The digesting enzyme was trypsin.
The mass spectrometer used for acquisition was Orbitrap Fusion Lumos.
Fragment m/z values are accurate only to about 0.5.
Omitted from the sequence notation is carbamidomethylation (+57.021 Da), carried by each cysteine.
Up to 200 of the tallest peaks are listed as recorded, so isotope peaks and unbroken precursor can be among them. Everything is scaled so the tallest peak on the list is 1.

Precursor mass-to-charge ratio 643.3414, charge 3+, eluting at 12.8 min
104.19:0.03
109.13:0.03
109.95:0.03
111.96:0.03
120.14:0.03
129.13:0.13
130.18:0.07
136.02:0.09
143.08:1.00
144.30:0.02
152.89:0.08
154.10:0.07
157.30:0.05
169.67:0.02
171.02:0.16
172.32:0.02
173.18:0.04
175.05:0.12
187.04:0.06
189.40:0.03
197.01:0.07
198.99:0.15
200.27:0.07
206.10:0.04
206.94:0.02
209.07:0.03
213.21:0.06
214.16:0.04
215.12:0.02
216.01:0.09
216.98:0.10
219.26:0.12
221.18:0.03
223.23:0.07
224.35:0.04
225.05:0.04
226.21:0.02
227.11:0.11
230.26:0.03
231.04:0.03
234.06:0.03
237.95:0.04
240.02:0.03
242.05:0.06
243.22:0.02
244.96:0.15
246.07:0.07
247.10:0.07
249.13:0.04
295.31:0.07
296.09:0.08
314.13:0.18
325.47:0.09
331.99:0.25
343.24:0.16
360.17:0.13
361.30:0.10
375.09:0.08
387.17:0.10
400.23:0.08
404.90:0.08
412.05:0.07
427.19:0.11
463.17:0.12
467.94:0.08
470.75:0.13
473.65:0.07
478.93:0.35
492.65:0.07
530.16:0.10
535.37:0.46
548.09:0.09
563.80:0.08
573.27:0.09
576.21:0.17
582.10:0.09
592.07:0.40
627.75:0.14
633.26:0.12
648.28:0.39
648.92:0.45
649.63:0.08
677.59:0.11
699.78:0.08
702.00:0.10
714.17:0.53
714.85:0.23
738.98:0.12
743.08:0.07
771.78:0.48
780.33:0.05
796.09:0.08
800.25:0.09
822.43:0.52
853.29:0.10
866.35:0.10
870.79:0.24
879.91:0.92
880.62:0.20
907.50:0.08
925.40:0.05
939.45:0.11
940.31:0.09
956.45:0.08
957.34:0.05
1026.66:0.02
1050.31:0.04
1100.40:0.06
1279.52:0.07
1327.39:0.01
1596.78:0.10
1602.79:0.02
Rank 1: AVDTDMIILPCLSRPAR [99%]
Modified residues: only the fixed ones
Elemental formula: C82H142N24O25S2
Mass error: +0.2 ppm
Share of listed intensity explained: 44%
Bond coverage: 9 of 16
Precursor neutral mass: 1927.002 Da
Residues whose order the peaks leave open: A1-V2, P10-R14, P15-A16
Ion assignments:
104.19 Imm-M
143.08 a2
171.02 b2
172.32 y3^2
175.05 y1
343.24 y3
387.17 b4
478.93 y8^2
535.37 y9^2 or b10^2
592.07 y10^2
633.26 b6
648.28 y11^2
714.17 y12^2
771.78 y13^2
822.43 y14^2
879.91 y15^2
939.45 y8-NH3
956.45 y8
957.34 y8 13C